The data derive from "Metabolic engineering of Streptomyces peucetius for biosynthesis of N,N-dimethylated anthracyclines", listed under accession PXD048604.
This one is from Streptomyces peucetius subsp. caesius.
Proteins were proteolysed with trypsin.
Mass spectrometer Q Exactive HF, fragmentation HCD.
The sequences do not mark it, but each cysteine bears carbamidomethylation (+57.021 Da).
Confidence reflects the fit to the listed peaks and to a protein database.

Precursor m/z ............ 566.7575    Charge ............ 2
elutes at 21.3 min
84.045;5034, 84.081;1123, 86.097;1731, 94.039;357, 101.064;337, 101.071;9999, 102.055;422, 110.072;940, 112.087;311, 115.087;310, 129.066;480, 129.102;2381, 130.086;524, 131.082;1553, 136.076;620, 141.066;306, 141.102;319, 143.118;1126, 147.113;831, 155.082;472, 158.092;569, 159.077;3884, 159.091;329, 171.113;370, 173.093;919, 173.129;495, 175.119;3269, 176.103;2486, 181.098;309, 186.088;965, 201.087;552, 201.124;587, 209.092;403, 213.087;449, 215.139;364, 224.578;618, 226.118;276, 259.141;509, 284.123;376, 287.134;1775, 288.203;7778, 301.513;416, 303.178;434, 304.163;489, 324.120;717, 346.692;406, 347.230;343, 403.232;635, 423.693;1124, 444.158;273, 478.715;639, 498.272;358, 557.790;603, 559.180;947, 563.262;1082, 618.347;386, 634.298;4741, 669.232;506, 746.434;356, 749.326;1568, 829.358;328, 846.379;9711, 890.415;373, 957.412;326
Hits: {"TGQPDACDIR": "99%"}
PTMs: only the fixed ones; Formula: C44H73N15O18S; Matched intensity: 72%; Bond coverage: 8 of 9; Measured neutral mass: 1131.500 Da; Order not fixed by the main ion series: T1-G2
Fragment annotation: {"Imm-Q": 101.07, "y7": 846.38, "y2": 288.20, "Imm-Q-NH3": 84.05, "y5": 634.30, "b2": 159.08, "y1": 175.12, "b3": 287.13, "Imm-L/I": 86.10, "y6": 749.33, "a2": 131.08, "y7++": 423.69, "y4": 563.26, "int(GQ)": 186.09, "int(PDACD)": 559.18, "y8-H2O++": 478.72, "y3": 403.23, "y1-NH3": 158.09, "a3": 259.14, "int(PD)": 213.09, "int(PDA)": 284.12, "y7-NH3": 829.36, "y8-NH3": 957.41, "Imm-R-NH3": 112.09, "b2-H2O": 141.07, "int(QP)": 226.12, "int(PDAC)": 444.16}